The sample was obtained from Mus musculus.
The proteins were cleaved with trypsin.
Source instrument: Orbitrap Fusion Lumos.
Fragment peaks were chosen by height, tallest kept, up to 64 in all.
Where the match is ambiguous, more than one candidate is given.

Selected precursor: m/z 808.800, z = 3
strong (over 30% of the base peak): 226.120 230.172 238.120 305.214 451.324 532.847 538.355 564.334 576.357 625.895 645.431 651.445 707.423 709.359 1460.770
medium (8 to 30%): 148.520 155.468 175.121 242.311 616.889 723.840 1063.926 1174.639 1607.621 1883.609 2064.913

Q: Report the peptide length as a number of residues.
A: Length: 14 residues.

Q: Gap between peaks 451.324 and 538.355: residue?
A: Subtraction gives 87.031, which matches the residue mass of serine (S) (87.032).

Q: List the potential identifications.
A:
- [TMTpro]-K[TMTpro]AGAQSVYAC[Carbamidomethyl]ELSK[TMTpro]: 99%

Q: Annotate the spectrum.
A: 451.324 = y1 +K[TMTpro], 538.355 = y2 +S, 651.445 = y3 +L, 1174.639 = y7, 532.847 = b5^2, 576.357 = b6^2 +S, 625.895 = b7^2 +V, 707.423 = b8^2 +Y, 616.889 = b7-H2O^2, 305.214 = intact tag